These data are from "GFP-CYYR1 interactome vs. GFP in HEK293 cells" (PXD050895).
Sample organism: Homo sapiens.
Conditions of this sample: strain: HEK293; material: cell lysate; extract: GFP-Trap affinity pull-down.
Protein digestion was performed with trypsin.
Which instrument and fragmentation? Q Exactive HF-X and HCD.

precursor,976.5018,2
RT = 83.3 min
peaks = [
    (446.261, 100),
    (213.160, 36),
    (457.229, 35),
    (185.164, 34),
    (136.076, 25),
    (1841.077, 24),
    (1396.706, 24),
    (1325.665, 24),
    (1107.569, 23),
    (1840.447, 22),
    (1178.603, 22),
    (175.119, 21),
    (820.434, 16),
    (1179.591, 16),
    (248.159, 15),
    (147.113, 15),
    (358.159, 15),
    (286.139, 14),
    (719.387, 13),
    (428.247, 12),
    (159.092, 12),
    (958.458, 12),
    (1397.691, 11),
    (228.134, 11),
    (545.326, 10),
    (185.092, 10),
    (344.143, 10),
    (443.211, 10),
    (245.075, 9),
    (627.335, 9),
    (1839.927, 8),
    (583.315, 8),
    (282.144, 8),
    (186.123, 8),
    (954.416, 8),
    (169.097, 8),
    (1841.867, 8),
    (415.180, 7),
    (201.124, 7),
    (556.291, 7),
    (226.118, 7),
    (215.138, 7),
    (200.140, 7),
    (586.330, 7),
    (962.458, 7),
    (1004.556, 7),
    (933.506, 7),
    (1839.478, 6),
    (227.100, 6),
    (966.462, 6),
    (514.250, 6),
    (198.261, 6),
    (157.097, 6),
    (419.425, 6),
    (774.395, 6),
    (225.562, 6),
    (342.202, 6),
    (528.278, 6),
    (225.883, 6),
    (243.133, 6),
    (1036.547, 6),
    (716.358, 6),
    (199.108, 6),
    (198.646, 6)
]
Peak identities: {"y1": 147.113, "y2": 248.159, "y4": 446.261, "y5": 545.326, "y7": 719.387, "y8": 820.434, "y10": 1004.556, "y11": 1107.569, "y12": 1178.603, "y13": 1325.665, "y14": 1396.706, "b2": 213.160, "b3": 342.202, "b4": 457.229, "b5": 556.291, "b6": 627.335, "b7": 774.395, "y4-H2O": 428.247, "a2": 185.164, "int. PT": 199.108, "int. LT": 215.138, "int. IE": 243.133, "int. ED": 245.075, "int. DVA": 286.139, "int. EDV": 344.143, "int. IED": 358.159, "int. EDVA": 415.180}
Top candidate: VIEDVAFACALTSSVPTTK
Reliability: almost certain
Modifications: none | Theoretical neutral mass: 1950.9972 Da | Error: -4.2 ppm | Explained intensity: 58% | Backbone bonds with an ion: 14 of 18 | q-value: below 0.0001 | From protein: Helicase-like transcription factor (HLTF, Q14527) | Position in protein: 434-452 | Neutral mass: 1950.989 Da | Order not shown by the fragments: V1-I2, A10-L11, P16-T17